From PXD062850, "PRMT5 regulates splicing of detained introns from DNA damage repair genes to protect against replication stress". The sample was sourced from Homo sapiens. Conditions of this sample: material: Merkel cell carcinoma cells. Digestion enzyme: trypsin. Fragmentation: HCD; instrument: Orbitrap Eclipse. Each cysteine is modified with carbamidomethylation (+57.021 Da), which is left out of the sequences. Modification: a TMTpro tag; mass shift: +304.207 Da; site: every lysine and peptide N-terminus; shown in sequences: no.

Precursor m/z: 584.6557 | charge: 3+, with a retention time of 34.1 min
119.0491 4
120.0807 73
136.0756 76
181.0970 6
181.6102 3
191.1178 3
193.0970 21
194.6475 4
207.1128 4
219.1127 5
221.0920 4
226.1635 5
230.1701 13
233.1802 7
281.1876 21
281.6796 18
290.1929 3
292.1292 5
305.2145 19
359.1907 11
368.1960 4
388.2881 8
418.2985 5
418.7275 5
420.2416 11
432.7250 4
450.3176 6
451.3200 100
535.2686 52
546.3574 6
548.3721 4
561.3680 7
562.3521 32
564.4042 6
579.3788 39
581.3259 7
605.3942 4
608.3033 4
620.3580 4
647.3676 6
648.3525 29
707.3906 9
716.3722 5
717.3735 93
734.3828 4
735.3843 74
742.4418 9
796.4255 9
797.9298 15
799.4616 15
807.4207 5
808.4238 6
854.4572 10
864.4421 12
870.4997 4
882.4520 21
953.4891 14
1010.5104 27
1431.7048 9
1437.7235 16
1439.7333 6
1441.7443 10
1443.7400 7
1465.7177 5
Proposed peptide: DDLSFAGYQK (high)
Modifications: only the fixed ones
Precursor error: +3.7 ppm
Share of listed intensity explained: 77%
Bond coverage: 9 of 9
Peak assignments: 451.3200 (y1), 717.3735 (b4-18), 136.0756 (imm(Y)), 735.3843 (b4), 120.0807 (imm(F)), 535.2686 (b2), 579.3788 (y2), 562.3521 (y2-17), 648.3525 (b3), 1010.5104 (b7), 882.4520 (b5), 193.0970 (int. GY-28), 305.2145 (whole tag), 281.6796 (y2-17^2), 799.4616 (y4), 953.4891 (b6), 864.4421 (b5-18), 420.2416 (b1), 854.4572 (a5), 707.3906 (a4), 742.4418 (y3), 561.3680 (y2-18), 226.1635 (y1^2), 219.1127 (int. FA), 292.1292 (int. YQ), 620.3580 (a3), 870.4997 (y5), 221.0920 (int. GY), 191.1178 (int. FA-28), 290.1929 (y2^2)